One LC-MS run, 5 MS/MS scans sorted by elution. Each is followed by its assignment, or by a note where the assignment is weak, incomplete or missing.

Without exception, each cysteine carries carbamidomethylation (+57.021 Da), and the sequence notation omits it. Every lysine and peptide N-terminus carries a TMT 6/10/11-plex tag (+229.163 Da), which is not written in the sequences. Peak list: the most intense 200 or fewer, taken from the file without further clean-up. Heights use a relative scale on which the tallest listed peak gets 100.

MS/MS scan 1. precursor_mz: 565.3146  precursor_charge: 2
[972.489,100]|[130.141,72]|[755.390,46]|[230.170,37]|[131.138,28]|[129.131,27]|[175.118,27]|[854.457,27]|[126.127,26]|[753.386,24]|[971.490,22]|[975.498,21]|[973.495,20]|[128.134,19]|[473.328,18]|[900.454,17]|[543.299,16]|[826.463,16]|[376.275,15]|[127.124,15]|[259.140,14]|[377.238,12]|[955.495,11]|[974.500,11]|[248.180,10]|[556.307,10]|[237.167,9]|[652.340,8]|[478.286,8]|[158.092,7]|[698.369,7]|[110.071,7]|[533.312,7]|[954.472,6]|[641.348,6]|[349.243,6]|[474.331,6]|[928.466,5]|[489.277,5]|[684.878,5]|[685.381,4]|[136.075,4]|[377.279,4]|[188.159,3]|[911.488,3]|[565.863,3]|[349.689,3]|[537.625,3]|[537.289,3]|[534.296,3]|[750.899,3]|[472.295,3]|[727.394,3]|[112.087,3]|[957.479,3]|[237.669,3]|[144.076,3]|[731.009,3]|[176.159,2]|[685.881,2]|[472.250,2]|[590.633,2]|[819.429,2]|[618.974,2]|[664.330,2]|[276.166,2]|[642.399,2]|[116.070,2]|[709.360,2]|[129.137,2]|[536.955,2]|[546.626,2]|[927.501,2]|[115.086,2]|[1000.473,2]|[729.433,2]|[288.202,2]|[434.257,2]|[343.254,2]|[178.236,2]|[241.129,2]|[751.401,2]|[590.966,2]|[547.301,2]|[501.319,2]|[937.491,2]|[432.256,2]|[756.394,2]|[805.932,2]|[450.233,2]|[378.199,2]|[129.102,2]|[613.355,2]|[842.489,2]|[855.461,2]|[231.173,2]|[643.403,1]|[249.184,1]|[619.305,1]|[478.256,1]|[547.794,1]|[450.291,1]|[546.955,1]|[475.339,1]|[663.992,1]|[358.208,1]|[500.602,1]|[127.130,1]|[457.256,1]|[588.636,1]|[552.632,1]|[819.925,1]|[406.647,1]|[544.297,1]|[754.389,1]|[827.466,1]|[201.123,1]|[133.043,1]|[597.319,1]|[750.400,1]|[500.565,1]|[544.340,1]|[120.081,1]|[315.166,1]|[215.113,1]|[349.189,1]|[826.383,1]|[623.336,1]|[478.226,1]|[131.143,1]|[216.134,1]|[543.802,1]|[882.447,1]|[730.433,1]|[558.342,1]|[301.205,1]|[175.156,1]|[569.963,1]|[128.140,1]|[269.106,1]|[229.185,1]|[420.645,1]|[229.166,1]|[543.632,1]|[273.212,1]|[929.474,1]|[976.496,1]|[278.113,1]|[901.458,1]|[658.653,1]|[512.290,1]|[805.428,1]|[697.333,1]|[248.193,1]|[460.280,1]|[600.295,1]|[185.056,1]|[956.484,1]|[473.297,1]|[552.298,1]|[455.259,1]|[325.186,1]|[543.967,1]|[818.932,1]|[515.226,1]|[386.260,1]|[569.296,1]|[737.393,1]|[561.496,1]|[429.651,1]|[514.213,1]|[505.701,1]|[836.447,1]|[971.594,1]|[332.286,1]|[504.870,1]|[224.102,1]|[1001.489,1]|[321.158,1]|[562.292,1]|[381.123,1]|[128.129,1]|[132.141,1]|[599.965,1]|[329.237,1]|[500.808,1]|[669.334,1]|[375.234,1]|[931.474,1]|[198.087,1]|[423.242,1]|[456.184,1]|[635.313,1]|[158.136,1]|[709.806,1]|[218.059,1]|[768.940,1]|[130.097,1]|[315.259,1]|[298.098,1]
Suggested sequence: FTYGGVTR
Probability: 99%
Precursor error: +1.4 ppm | Matched intensity: 50% | Protein match: Joining chain of multimeric IgA and IgM (AK6, A0ABI7X8W1) | Neutral mass: 1128.615 Da
Assignments: y(1) 175.118, y(2) 276.166, y(3) 375.234, y(4) 432.256, y(5) 489.277, y(6) 652.340, y(7) 753.386, b(1) 377.238, b(2) 478.286, b(3) 641.348, b(4) 698.369, b(5) 755.390, b(6) 854.457, y(1)-NH3 158.092, y(2)-NH3 259.140, y(3)-NH3 358.208, y(5)-NH3 472.250, y(6)-NH3 635.313, b(3)-H2O 623.336, b(6)-H2O 836.447, b(7)-H2O 937.491, a(1) 349.243, a(2) 450.291, a(3) 613.355, a(5) 727.394, a(6) 826.463, precursor-H2O^2+ 556.307, internal YGG 278.113, internal GGVT 315.166, imm R-NH3 112.087, imm F 120.081, imm Y 136.075, tag ion 230.170, reporter 126.127, reporter 127.124, reporter 127.130, reporter 128.129, reporter 128.134, reporter 128.140, reporter 129.131, reporter 129.137, reporter 130.141, reporter 131.138, reporter 131.143, reporter iso1 132.141, tag ion iso1 231.173, y(7) iso1 754.389, b(5) iso1 756.394, a(6) iso1 827.466, b(6) iso1 855.461

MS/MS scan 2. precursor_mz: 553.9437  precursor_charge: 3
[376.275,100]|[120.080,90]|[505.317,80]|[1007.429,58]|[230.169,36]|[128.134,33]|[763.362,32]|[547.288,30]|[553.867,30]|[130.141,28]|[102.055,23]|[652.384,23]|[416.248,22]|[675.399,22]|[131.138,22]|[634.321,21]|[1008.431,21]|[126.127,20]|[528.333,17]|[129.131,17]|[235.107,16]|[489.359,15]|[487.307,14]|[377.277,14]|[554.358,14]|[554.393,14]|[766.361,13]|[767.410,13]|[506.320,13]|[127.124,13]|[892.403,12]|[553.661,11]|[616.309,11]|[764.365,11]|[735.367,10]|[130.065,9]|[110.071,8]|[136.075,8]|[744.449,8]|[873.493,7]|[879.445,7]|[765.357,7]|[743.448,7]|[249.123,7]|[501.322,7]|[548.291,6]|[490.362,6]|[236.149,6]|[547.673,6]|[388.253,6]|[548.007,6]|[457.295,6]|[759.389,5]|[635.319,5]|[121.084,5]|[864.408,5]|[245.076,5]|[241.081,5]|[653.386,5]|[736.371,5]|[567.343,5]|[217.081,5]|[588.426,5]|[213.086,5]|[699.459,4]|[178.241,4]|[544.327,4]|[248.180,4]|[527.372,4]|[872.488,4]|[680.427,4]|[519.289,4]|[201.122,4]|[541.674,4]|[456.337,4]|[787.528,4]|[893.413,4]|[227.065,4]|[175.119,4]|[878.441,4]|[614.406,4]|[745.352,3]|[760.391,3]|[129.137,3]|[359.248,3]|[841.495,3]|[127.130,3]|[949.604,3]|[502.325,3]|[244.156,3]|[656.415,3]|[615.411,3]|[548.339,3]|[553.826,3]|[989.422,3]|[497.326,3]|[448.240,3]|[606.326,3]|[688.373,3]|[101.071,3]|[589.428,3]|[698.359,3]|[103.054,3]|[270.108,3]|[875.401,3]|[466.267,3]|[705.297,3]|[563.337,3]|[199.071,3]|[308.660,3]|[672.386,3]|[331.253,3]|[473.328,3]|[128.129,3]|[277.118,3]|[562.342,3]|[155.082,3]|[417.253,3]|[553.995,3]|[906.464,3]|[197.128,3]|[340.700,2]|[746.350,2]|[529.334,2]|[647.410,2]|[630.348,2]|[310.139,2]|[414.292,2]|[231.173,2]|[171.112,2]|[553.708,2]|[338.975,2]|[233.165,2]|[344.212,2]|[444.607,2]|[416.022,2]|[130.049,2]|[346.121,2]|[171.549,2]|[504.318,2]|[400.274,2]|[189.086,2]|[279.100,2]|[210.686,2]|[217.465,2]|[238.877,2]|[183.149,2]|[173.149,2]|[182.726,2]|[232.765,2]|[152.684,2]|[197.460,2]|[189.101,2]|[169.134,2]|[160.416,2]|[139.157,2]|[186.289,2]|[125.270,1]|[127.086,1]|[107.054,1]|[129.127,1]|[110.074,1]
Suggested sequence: WMSEEDFEK selected as M+1
Probability: 99%
Matched intensity: 65% | Protein match: Phosphoenolpyruvate carboxykinase, cytosolic [GTP] (PCK1, A0ABI7WKA3) | Neutral mass: 1658.809 Da (M+1 peak)
Assignments: y(1) 376.275, y(2) 505.317, y(3) 652.384, y(4) 767.410, b(1) 416.248, b(2) 547.288, b(3) 634.321, b(4) 763.362, b(5) 892.403, b(6) 1007.429, y(1)-NH3 359.248, y(2)-H2O 487.307, y(2)-H2O^2+ 244.156, y(5)-H2O 878.441, b(3)-H2O 616.309, b(4)-H2O 745.352, b(6)-H2O 989.422, a(1) 388.253, a(2) 519.289, a(3) 606.326, a(4) 735.367, a(5) 864.408, internal SE-CO 189.086, internal SE-H2O 199.071, internal SE 217.081, internal ED-H2O 227.065, internal ED 245.076, internal FE-CO 249.123, internal FE 277.118, internal SEE 346.121, imm E 102.055, imm F 120.080, tag ion 230.169, reporter 126.127, reporter 127.124, reporter 127.130, reporter 128.129, reporter 128.134, reporter 129.127, reporter 129.131, reporter 129.137, reporter 130.141, reporter 131.138, imm F iso1 121.084, tag ion iso1 231.173, y(1) iso1 377.277, b(1) iso1 417.253, y(2) iso1 506.320, b(2) iso1 548.291, b(3) iso1 635.319, y(3) iso1 653.386, a(4) iso1 736.371, b(4)-H2O iso1 746.350, b(4) iso1 764.365, y(5)-H2O iso1 879.445, b(5) iso1 893.413, b(6) iso1 1008.431

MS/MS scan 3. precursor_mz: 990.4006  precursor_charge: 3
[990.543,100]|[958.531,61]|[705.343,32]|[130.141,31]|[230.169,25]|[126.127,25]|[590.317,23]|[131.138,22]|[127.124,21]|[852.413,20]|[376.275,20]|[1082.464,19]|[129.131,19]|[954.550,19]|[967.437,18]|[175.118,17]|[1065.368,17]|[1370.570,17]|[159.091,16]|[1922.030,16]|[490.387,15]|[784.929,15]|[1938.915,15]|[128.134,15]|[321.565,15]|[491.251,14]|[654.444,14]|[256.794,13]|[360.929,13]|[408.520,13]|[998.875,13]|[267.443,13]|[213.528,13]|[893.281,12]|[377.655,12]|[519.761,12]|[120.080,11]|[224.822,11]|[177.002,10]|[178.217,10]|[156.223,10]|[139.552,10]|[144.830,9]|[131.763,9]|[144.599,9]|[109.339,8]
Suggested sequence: TCVDFDDCQIWGICDQM[Oxidation]CEDR selected as M+1
Probability: 90%
Matched intensity: 43% | Protein match: EGF-like domain-containing protein (LRP2, A0ABI8A380) | Neutral mass: 2968.180 Da (M+1 peak)
Assignments: y(1) 175.118, b(2) 491.251, b(3) 590.317, b(4) 705.343, b(5) 852.413, b(6) 967.437, b(7) 1082.464, b(9) 1370.570, y(8)-CH4SO 1065.368, imm F 120.080, imm W 159.091, tag ion 230.169, reporter 126.127, reporter 127.124, reporter 128.134, reporter 129.131, reporter 130.141, reporter 131.138

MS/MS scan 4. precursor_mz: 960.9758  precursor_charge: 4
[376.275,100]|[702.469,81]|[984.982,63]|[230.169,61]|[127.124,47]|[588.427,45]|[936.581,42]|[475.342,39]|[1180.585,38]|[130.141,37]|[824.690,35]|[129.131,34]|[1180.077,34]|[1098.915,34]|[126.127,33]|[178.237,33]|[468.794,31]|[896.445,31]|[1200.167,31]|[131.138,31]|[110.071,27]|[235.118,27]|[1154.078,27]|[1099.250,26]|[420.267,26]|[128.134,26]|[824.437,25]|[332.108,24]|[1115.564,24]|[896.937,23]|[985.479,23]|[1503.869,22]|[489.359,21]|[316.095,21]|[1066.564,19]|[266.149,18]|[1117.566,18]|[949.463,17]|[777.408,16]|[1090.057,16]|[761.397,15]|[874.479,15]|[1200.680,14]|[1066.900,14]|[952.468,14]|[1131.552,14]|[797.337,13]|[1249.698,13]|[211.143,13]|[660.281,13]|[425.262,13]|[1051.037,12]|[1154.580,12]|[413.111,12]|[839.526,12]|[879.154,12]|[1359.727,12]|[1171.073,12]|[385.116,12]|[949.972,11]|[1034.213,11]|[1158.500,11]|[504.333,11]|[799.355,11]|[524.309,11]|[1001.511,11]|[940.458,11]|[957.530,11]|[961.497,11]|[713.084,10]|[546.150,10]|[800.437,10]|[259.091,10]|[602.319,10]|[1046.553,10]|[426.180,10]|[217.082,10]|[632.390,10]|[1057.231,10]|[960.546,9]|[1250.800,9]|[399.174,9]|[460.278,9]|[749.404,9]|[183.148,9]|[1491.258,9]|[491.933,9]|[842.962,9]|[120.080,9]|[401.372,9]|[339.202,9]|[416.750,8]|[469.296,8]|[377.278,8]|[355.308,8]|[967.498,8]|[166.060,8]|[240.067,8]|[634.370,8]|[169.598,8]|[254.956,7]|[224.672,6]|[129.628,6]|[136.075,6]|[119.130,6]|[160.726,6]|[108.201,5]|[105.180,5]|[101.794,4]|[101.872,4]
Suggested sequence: SSQSAALLGVTDHGPSCAPLQMFTEEEM[Oxidation]MIK selected as M+1
Probability: 40%
Also possible: SSQSAALLGVTDHGPSCAPLQMFTEEEMM[Oxidation]IK selected as M+1 (30%); SSQSAALLGVTDHGPSCAPLQM[Oxidation]FTEEEMMIK selected as M+1 (20%)
Protein match: Short/branched chain specific acyl-CoA dehydrogenase, mitochondrial (ACADSB, A0ABI7X857) | Neutral mass: 3839.874 Da (M+1 peak)
Assignments under the best match: y(1) 376.275, y(2) 489.359, b(6) 761.397, b(7) 874.479, b(12) 1359.727, b(14)^2+ 777.408, b(17)^2+ 949.463, b(18)^2+ 984.982, b(20)^2+ 1090.057, b(21)^2+ 1154.078, b(17)-H2O^2+ 940.458, internal PLQ 339.202, imm H 110.071, imm F 120.080, tag ion 230.169, reporter 126.127, reporter 127.124, reporter 128.134, reporter 129.131, reporter 130.141, reporter 131.138, y(1) iso1 377.278, b(17)^2+ iso1 949.972, b(18)^2+ iso1 985.479, b(21)^2+ iso1 1154.580

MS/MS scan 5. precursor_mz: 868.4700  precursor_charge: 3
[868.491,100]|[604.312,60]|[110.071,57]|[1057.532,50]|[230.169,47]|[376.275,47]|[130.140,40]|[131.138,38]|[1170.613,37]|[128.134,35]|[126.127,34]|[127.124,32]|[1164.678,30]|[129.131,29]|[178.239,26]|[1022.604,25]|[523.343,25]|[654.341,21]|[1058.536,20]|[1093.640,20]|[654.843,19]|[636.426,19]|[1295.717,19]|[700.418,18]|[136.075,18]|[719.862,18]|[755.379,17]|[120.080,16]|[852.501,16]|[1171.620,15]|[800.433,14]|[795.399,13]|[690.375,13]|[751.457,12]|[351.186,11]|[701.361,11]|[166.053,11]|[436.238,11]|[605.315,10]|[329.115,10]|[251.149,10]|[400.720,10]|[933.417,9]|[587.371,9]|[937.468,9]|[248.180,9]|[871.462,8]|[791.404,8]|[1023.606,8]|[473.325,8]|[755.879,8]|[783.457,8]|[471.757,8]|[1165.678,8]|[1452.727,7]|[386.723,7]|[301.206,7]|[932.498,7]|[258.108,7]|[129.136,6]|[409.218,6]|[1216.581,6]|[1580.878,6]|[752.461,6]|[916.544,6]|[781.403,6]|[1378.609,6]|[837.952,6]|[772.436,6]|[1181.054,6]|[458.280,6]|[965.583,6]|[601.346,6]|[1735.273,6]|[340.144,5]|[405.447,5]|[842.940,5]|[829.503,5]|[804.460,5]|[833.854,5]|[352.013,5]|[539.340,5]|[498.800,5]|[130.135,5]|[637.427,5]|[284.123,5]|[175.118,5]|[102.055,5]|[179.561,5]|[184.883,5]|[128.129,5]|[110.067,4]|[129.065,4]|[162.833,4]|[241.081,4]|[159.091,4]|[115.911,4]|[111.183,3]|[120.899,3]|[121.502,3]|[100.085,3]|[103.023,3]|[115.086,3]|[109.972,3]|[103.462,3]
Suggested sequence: ASTDPVAADLHMAAGLTDIFK selected as M+1
Probability: 99%
Matched intensity: 65% | Protein match: Coiled-coil domain containing 127 (CCDC127, A0ABI7VQK9) | Neutral mass: 2602.388 Da (M+1 peak)
Assignments: y(1) 376.275, y(2) 523.343, y(3) 636.426, y(4) 751.457, y(5) 852.501, y(6) 965.583, y(7) 1022.604, y(8) 1093.640, y(9) 1164.678, y(10) 1295.717, b(1) 301.206, b(4) 604.312, b(5) 701.361, b(6) 800.433, b(7) 871.462, b(9) 1057.532, b(10) 1170.613, b(11)^2+ 654.341, b(12)^2+ 719.862, b(13)^2+ 755.379, a(6) 772.436, internal AG 129.065, internal LH 251.149, internal AAD 258.108, internal HMA 340.144, imm H 110.071, imm F 120.080, tag ion 230.169, reporter 126.127, reporter 127.124, reporter 128.129, reporter 128.134, reporter 129.131, reporter 129.136, reporter 130.135, reporter 130.140, reporter 131.138, b(4) iso1 605.315, y(3) iso1 637.427, b(11)^2+ iso1 654.843, y(4) iso1 752.461, b(13)^2+ iso1 755.879, y(7) iso1 1023.606, b(9) iso1 1058.536, y(9) iso1 1165.678, b(10) iso1 1171.620

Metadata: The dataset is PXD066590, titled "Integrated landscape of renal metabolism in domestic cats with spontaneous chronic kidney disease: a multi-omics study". The sample originates from Felis catus. The sample: material: kidney cortex. Digest: trypsin. Acquisition was done on Orbitrap Fusion Lumos.